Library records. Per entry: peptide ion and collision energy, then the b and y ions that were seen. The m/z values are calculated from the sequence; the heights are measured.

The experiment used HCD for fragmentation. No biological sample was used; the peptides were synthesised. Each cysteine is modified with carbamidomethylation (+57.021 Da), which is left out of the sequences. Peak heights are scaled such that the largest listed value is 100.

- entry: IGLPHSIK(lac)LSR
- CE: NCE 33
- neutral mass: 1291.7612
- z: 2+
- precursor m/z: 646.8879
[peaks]
* pic 171.113 intensité 11 <b2>
* pic 175.119 intensité 17 <y1>
* pic 262.151 intensité 4 <y2>
* pic 284.197 intensité 5 <b3>
* pic 375.235 intensité 4 <y3>
* pic 381.250 intensité 2 <b4>
* pic 456.767 intensité 44 <y7²⁺>
* pic 505.293 intensité 100 <y8²⁺>
* pic 561.835 intensité 2 <y9²⁺>
* pic 575.351 intensité 11 <y4>
* pic 590.346 intensité 8 <y10²⁺>
* pic 605.341 intensité 2 <b6>
* pic 688.435 intensité 13 <y5>
* pic 775.467 intensité 74 <y6>
* pic 912.526 intensité 27 <y7>
* pic 918.541 intensité 2 <b8>
* pic 1009.579 intensité 60 <y8>
* pic 1179.684 intensité 3 <y10>

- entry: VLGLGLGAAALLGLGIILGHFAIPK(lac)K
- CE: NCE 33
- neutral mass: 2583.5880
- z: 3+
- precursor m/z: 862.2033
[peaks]
* pic 147.113 intensité 4 <y1>
* pic 213.160 intensité 1 <b2>
* pic 270.181 intensité 7 <b3>
* pic 347.229 intensité 8 <y2>
* pic 440.287 intensité 1 <b5>
* pic 444.282 intensité 100 <y3>
* pic 541.821 intensité 2 <y9²⁺>
* pic 557.366 intensité 22 <y4>
* pic 610.392 intensité 1 <b7>
* pic 681.429 intensité 1 <b8>
* pic 752.466 intensité 2 <b9>
* pic 823.504 intensité 2 <b10>
* pic 952.590 intensité 3 <y18²⁺>
* pic 1082.636 intensité 6 <y9>
* pic 1119.690 intensité 1 <b24²⁺>
* pic 1195.720 intensité 5 <y10>

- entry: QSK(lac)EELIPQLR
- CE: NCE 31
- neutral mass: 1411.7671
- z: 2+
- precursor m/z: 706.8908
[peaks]
* pic 175.119 intensité 31 <y1>
* pic 216.098 intensité 15 <b2>
* pic 288.203 intensité 4 <y2>
* pic 370.245 intensité 1 <y6²⁺>
* pic 416.214 intensité 12 <b3>
* pic 513.314 intensité 100 <y4>
* pic 545.257 intensité 2 <b4>
* pic 563.293 intensité 2 <b9²⁺>
* pic 599.346 intensité 1 <y9²⁺>
* pic 626.398 intensité 25 <y5>
* pic 674.299 intensité 1 <b5>
* pic 739.482 intensité 24 <y6>
* pic 787.383 intensité 2 <b6>
* pic 868.525 intensité 27 <y7>
* pic 900.467 intensité 3 <b7>
* pic 997.568 intensité 28 <y8>
* pic 1197.684 intensité 3 <y9>
* pic 1238.663 intensité 2 <b10>
* pic 1284.716 intensité 6 <y10>

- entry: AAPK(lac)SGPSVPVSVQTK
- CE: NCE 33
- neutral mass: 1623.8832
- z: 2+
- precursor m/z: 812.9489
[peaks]
* pic 143.081 intensité 1 <b2>
* pic 147.113 intensité 6 <y1>
* pic 240.134 intensité 2 <b3>
* pic 248.160 intensité 11 <y2>
* pic 376.219 intensité 15 <y3>
* pic 440.250 intensité 6 <b4>
* pic 475.287 intensité 8 <y4>
* pic 527.282 intensité 3 <b5>
* pic 562.320 intensité 21 <y5>
* pic 584.304 intensité 2 <b6>
* pic 661.388 intensité 3 <y6>
* pic 689.372 intensité 3 <b14²⁺>
* pic 693.385 intensité 3 <y13²⁺>
* pic 741.912 intensité 55 <y14²⁺>
* pic 758.441 intensité 100 <y7>
* pic 777.430 intensité 2 <y15²⁺>
* pic 857.509 intensité 5 <y8>
* pic 867.457 intensité 2 <b9>
* pic 944.541 intensité 3 <y9>
* pic 1041.594 intensité 25 <y10>
* pic 1098.615 intensité 34 <y11>
* pic 1185.647 intensité 64 <y12>
* pic 1385.763 intensité 6 <y13>
* pic 1482.816 intensité 2 <y14>

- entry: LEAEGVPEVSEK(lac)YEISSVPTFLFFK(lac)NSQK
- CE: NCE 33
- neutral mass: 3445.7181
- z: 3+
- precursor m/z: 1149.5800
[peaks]
* pic 147.113 intensité 4 <y1>
* pic 181.605 intensité 3 <y3²⁺>
* pic 243.134 intensité 22 <b2>
* pic 275.171 intensité 3 <y2>
* pic 314.171 intensité 19 <b3>
* pic 362.203 intensité 10 <y3>
* pic 443.214 intensité 6 <b4>
* pic 476.246 intensité 23 <y4>
* pic 500.235 intensité 11 <b5>
* pic 599.304 intensité 44 <b6>
* pic 666.353 intensité 1 <y10²⁺>
* pic 676.362 intensité 27 <y5>
* pic 696.356 intensité 2 <b7>
* pic 714.880 intensité 7 <y11²⁺>
* pic 823.431 intensité 33 <y6>
* pic 825.399 intensité 6 <b8>
* pic 924.467 intensité 10 <b9>
* pic 970.499 intensité 34 <y7>
* pic 972.509 intensité 6 <y16²⁺>
* pic 1011.499 intensité 2 <b10>
* pic 1083.583 intensité 20 <y8>
* pic 1140.542 intensité 2 <b11>
* pic 1230.652 intensité 11 <y9>
* pic 1331.699 intensité 8 <y10>
* pic 1340.658 intensité 7 <b12>
* pic 1424.718 intensité 2 <y23²⁺>
* pic 1428.752 intensité 100 <y11>
* pic 1503.721 intensité 2 <b13>
* pic 1527.821 intensité 3 <y12>
* pic 1614.853 intensité 4 <y13>
* pic 1632.764 intensité 5 <b14>
* pic 1701.885 intensité 7 <y14>

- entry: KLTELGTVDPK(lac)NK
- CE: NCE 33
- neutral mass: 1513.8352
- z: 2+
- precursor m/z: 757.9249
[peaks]
* pic 147.113 intensité 19 <y1>
* pic 242.186 intensité 11 <b2>
* pic 261.156 intensité 20 <y2>
* pic 343.234 intensité 6 <b3>
* pic 461.272 intensité 7 <y3>
* pic 472.277 intensité 21 <b4>
* pic 558.325 intensité 100 <y4>
* pic 585.361 intensité 11 <b5>
* pic 642.382 intensité 3 <b6>
* pic 673.352 intensité 8 <y5>
* pic 772.420 intensité 3 <y6>
* pic 842.498 intensité 3 <b8>
* pic 873.468 intensité 3 <y7>
* pic 930.489 intensité 22 <y8>
* pic 957.525 intensité 19 <b9>
* pic 1043.573 intensité 6 <y9>
* pic 1254.694 intensité 2 <b11>
* pic 1273.663 intensité 6 <y11>

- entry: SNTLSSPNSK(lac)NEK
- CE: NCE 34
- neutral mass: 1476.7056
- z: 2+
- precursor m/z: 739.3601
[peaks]
* pic 147.113 intensité 8 <y1>
* pic 202.082 intensité 45 <b2>
* pic 276.155 intensité 3 <y2>
* pic 303.130 intensité 55 <b3>
* pic 390.198 intensité 16 <y3>
* pic 416.214 intensité 4 <b4>
* pic 444.725 intensité 8 <y7²⁺>
* pic 488.241 intensité 2 <y8²⁺>
* pic 590.314 intensité 11 <y4>
* pic 677.346 intensité 18 <y5>
* pic 791.389 intensité 7 <y6>
* pic 888.442 intensité 92 <y7>
* pic 975.474 intensité 54 <y8>
* pic 1062.506 intensité 100 <y9>
* pic 1175.590 intensité 22 <y10>
* pic 1276.638 intensité 7 <y11>

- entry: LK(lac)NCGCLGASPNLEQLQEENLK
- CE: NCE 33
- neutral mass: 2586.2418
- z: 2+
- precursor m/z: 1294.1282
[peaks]
* pic 147.113 intensité 22 <y1>
* pic 260.197 intensité 24 <y2>
* pic 314.207 intensité 92 <b2>
* pic 374.240 intensité 39 <y3>
* pic 428.250 intensité 46 <b3>
* pic 503.282 intensité 33 <y4>
* pic 632.325 intensité 65 <y5>
* pic 645.302 intensité 19 <b5>
* pic 760.384 intensité 67 <y6>
* pic 873.468 intensité 59 <y7>
* pic 1001.526 intensité 46 <y8>
* pic 1130.569 intensité 28 <y9>
* pic 1243.653 intensité 17 <y10>
* pic 1454.749 intensité 100 <y12>
* pic 1541.781 intensité 49 <y13>
* pic 1669.839 intensité 43 <y15>

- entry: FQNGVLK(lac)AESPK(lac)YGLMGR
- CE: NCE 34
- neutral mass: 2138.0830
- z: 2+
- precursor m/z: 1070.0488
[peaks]
* pic 175.119 intensité 58 <y1>
* pic 232.140 intensité 21 <y2>
* pic 276.134 intensité 31 <b2>
* pic 363.181 intensité 23 <y3>
* pic 447.199 intensité 19 <b4>
* pic 533.286 intensité 72 <y5>
* pic 546.267 intensité 15 <b5>
* pic 696.350 intensité 83 <y6>
* pic 993.519 intensité 47 <y8>
* pic 1080.551 intensité 45 <y9>
* pic 1209.593 intensité 54 <y10>
* pic 1280.630 intensité 100 <y11>
* pic 1480.746 intensité 66 <y12>
* pic 1593.830 intensité 83 <y13>
* pic 1749.920 intensité 19 <y15>

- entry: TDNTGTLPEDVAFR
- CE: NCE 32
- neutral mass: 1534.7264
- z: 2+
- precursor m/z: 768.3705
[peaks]
* pic 175.119 intensité 10 <y1>
* pic 217.082 intensité 16 <b2>
* pic 322.187 intensité 3 <y2>
* pic 331.125 intensité 11 <b3>
* pic 393.224 intensité 6 <y3>
* pic 417.211 intensité 4 <y7²⁺>
* pic 432.173 intensité 6 <b4>
* pic 473.753 intensité 1 <y8²⁺>
* pic 489.194 intensité 3 <b5>
* pic 492.293 intensité 17 <y4>
* pic 524.277 intensité 1 <y9²⁺>
* pic 590.242 intensité 3 <b6>
* pic 603.312 intensité 1 <y11²⁺>
* pic 607.320 intensité 5 <y5>
* pic 660.333 intensité 3 <y12²⁺>
* pic 703.326 intensité 2 <b7>
* pic 736.362 intensité 6 <y6>
* pic 833.415 intensité 100 <y7>
* pic 946.499 intensité 26 <y8>
* pic 1044.448 intensité 1 <b10>
* pic 1047.547 intensité 13 <y9>
* pic 1104.568 intensité 27 <y10>
* pic 1205.616 intensité 8 <y11>
* pic 1214.554 intensité 1 <b12>
* pic 1319.659 intensité 3 <y12>
* pic 1361.622 intensité 1 <b13>
* pic 1434.686 intensité 1 <y13>